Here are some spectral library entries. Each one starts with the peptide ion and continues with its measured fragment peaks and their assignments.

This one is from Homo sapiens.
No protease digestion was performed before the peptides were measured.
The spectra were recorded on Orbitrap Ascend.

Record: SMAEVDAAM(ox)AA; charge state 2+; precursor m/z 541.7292
110.07	37	?
112.05	22	?
118.12	27	?
120.08	31	?
129.10	106	?
130.05	27	?
136.06	24	?
136.08	52	?
138.06	34	?
143.08	168	y2-18
152.06	55	?
157.13	21	?
161.09	68	y2
183.11	22	?
184.07	339	?
191.08	161	a2
201.09	40	?
209.10	35	?
217.08	24	?
219.08	97	b2
226.16	25	?
233.15	26	?
245.08	29	?
265.12	27	?
290.12	93	b3
308.13	55	y3
331.10	103	?
405.14	57	?
419.16	44	b4
424.18	23	?
439.22	999	?
459.20	21	?
461.69	25	?
476.18	39	?
476.22	31	?
482.23	360	?
500.22	24	b5-18
506.24	28	?
509.74	27	?
522.27	76	?
523.22	42	?
523.26	24	?
524.19	28	?
605.23	20	?
615.24	23	b6-18
623.32	66	?
633.25	34	b6
640.29	23	?
685.18	22	?
686.28	37	b7-18
697.34	26	?
704.29	90	b7
733.37	21	?
751.37	71	?
757.32	48	b8-18
775.33	120	b8
775.41	43	?
800.38	34	y9-64
852.42	61	?
922.37	34	b9
965.51	72	?
966.50	36	?
983.52	867	?
1001.49	106	?
Match probability: 0.99

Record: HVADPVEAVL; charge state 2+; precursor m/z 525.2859
110.07	95	imm. H
120.08	219	?
126.08	76	?
129.10	111	?
132.10	75	y1
136.08	203	?
143.12	49	?
169.13	35	?
173.13	278	?
181.06	37	?
201.12	47	?
209.14	36	a2
217.08	72	?
219.13	37	?
231.17	94	y2
233.15	36	?
237.14	37	b2
245.08	43	?
296.17	34	?
303.15	44	?
307.14	34	?
310.16	66	b6(2+)
371.12	48	?
393.13	33	?
410.20	97	b8(2+)
423.20	183	b4
425.20	40	?
438.13	32	?
443.76	79	?
459.16	31	?
459.65	60	?
468.74	93	?
489.24	54	?
507.21	75	?
507.69	41	?
516.19	48	?
516.32	32	?
520.25	265	b5
541.34	42	?
615.30	34	?
619.32	257	b6
640.41	45	?
702.33	74	?
722.25	35	?
741.46	42	?
748.36	912	b7
760.25	33	?
769.46	317	?
777.25	35	?
782.19	38	?
785.40	31	?
789.25	149	?
791.41	55	a8
803.25	72	?
804.40	47	?
818.24	32	?
819.40	999	b8
848.50	38	?
849.40	85	?
900.45	33	?
912.58	44	?
918.37	57	?
918.47	93	b9
932.52	66	?
Match probability: 0.99